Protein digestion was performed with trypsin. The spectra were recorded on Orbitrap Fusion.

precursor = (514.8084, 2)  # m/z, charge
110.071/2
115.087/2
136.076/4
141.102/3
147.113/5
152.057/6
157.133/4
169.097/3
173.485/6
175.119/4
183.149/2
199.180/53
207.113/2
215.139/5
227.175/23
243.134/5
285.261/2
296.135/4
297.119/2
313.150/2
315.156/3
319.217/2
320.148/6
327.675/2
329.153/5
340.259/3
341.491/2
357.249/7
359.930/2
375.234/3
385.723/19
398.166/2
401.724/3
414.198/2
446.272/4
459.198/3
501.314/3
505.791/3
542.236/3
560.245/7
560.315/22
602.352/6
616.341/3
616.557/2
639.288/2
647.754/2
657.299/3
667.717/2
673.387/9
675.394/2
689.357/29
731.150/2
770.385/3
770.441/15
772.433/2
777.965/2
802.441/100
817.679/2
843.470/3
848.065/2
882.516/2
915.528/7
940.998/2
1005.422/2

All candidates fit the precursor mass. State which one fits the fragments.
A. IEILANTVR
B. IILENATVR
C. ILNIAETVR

Option B. The matched b and y ions number 6 for A, 10 for B and 6 for C.

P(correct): 99%
Peak assignments: y1 (175.119) | a2 (199.180) | int(LE-CO) (215.139) | b2 (227.175) | int(LE) (243.134) | b3 (340.259) | y3 (375.234) | y7 2+ (401.724) | y4 (446.272) | y5 (560.315) | y6 (689.357) | y7 (802.441) | y8 (915.528)